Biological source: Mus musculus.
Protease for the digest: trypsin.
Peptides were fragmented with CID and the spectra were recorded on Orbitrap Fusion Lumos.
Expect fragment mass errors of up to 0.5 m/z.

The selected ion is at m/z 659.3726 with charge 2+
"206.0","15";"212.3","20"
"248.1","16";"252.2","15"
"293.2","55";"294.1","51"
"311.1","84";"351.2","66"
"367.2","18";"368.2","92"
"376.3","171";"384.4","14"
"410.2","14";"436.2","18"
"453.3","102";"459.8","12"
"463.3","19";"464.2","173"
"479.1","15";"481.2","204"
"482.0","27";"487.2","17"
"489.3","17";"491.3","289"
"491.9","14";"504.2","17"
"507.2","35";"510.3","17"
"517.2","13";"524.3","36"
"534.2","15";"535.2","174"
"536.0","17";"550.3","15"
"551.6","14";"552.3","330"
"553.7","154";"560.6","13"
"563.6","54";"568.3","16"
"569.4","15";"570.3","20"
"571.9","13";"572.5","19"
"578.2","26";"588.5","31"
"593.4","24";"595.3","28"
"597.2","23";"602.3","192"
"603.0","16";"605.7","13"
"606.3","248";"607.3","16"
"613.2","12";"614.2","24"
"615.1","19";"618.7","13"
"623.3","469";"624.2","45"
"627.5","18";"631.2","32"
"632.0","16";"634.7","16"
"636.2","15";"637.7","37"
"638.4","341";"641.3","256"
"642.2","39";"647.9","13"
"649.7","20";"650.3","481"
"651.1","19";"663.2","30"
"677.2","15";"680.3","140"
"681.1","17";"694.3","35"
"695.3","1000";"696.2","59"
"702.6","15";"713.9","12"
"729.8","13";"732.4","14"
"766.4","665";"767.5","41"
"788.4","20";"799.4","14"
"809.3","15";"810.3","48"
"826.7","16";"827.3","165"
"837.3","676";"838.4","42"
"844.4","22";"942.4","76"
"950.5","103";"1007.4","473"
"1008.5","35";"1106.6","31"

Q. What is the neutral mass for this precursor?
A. It is 1316.731 Da, since (m/z − 1.00728) × 2 gives that value.

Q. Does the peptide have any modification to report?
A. Yes. Modification(s): a TMT 6/10/11-plex tag on K11.

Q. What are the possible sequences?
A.
* NPVGIAAGFDK[TMT6plex] | secure, 99%

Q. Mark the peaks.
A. 293.2 (b3-H2O); 311.1 (b3); 351.2 (b4-NH3); 368.2 (b4); 376.3 (y1); 453.3 (a5); 464.2 (b5-NH3); 481.2 (b5); 482.0 (b5 M+1); 491.3 (y2); 524.3 (a6); 535.2 (b6-NH3); 536.0 (b6-NH3 M+1); 552.3 (b6); 553.7 (y9²⁺); 595.3 (a7); 602.3 (y10²⁺); 606.3 (b7-NH3); 607.3 (b7-NH3 M+1); 623.3 (b7); 624.2 (b7 M+1); 638.4 (y3); 650.3 (precursor-H2O²⁺); 663.2 (b8-NH3); 680.3 (b8); 681.1 (b8 M+1); 695.3 (y4); 696.2 (y4 M+1); 766.4 (y5); 767.5 (y5 M+1); 810.3 (b9-NH3); 827.3 (b9); 837.3 (y6); 838.4 (y6 M+1); 942.4 (b10); 950.5 (y7); 1007.4 (y8); 1008.5 (y8 M+1); 1106.6 (y9)

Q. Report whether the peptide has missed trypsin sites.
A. No missed cleavages.